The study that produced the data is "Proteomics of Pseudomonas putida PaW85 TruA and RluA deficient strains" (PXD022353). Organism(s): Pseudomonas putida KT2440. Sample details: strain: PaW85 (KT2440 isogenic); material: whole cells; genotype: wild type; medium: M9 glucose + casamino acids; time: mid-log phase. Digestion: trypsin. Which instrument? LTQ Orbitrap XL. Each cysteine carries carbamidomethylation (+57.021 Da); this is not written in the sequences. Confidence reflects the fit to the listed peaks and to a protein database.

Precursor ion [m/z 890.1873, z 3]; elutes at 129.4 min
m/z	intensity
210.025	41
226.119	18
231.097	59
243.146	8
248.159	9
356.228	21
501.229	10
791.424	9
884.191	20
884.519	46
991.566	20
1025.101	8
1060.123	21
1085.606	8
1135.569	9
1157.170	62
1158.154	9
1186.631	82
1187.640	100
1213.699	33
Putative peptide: NKLGHAVILLGSEHEGKVVLVAGVTK (0.60) / something else (0.40)
What each peak is:
y2 248.16
y21++ 1060.12
y23++ 1157.17
y24++ 1213.70
b2 243.15
b3 356.23
b19++ 991.57
b2-NH3 226.12
b15-NH3++ 791.42
p-H2O+++ 884.19
p-NH3+++ 884.52